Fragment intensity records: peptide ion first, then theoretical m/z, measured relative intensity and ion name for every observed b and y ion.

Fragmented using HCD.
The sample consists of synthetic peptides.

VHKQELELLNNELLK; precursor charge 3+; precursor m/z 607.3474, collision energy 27
- (147.11,11) [y1]
- (237.13,30) [b2]
- (260.20,7) [y2]
- (368.21,21) [b6++]
- (373.28,7) [y3]
- (422.25,4) [y7++]
- (432.73,32) [b7++]
- (478.79,7) [y8++]
- (489.27,68) [b8++]
- (493.29,4) [b4]
- (502.32,4) [y4]
- (545.82,23) [b9++]
- (602.84,7) [b10++]
- (616.37,14) [y5]
- (622.33,9) [b5]
- (724.38,16) [b12++]
- (730.41,100) [y6]
- (735.41,14) [b6]
- (780.92,9) [b13++]
- (792.45,45) [y13++]
- (837.46,4) [b14++]
- (843.49,68) [y7]
- (860.98,7) [y14++]
- (864.46,20) [b7]
- (956.58,39) [y8]
- (977.54,14) [b8]
- (1085.62,14) [y9]

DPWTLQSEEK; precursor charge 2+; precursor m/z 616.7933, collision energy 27
- (147.11,8) [y1]
- (213.09,33) [b2]
- (276.16,13) [y2]
- (399.17,27) [b3]
- (405.20,3) [y3]
- (492.23,27) [y4]
- (500.21,19) [b4]
- (510.75,16) [y8++]
- (559.28,47) [y9++]
- (613.30,5) [b5]
- (620.29,29) [y5]
- (733.37,60) [y6]
- (741.36,5) [b6]
- (828.39,2) [b7]
- (834.42,100) [y7]
- (957.43,2) [b8]
- (1020.50,51) [y8]
- (1086.47,2) [b9]

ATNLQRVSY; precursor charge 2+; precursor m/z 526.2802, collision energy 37
- (173.09,29) [b2]
- (182.08,40) [y1]
- (269.11,30) [y2]
- (287.14,17) [b3]
- (342.69,2) [b6++]
- (400.22,4) [b4]
- (524.28,35) [y4]
- (528.28,2) [b5]
- (652.34,93) [y5]
- (684.38,27) [b6]
- (765.43,67) [y6]
- (783.45,4) [b7]
- (870.48,6) [b8]
- (879.47,100) [y7]
- (980.52,8) [y8]

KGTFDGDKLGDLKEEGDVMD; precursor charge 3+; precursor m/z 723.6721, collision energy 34
- (134.04,36) [y1]
- (186.12,15) [b2]
- (265.09,100) [y2]
- (287.17,11) [b3]
- (364.15,4) [y3]
- (434.24,9) [b4]
- (481.75,13) [b9++]
- (510.26,7) [b10++]
- (549.27,38) [b5]
- (567.77,16) [b11++]
- (606.29,5) [b6]
- (624.32,15) [b12++]
- (688.36,22) [b13++]
- (721.32,38) [b7]
- (724.85,4) [y13++]
- (752.89,11) [b14++]
- (810.87,4) [y15++]
- (817.41,15) [b15++]
- (845.92,11) [b16++]
- (849.41,22) [b8]
- (903.43,58) [b17++]
- (952.97,35) [b18++]
- (962.49,9) [b9]
- (1019.52,4) [b10]
- (1134.54,13) [b11]
- (1247.63,9) [b12]

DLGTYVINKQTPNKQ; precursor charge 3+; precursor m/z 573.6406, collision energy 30
- (147.08,67) [y1]
- (195.11,3) [y3++]
- (229.12,28) [b2]
- (275.17,9) [y2]
- (286.14,8) [b3]
- (387.19,3) [b4]
- (389.21,4) [y3]
- (479.26,6) [y8++]
- (486.27,29) [y4]
- (535.80,12) [y9++]
- (585.34,14) [y10++]
- (587.31,11) [y5]
- (666.87,23) [y11++]
- (715.37,7) [y6]
- (717.39,10) [y12++]
- (745.90,100) [y13++]
- (843.47,4) [y7]
- (957.51,16) [y8]
- (1070.60,12) [y9]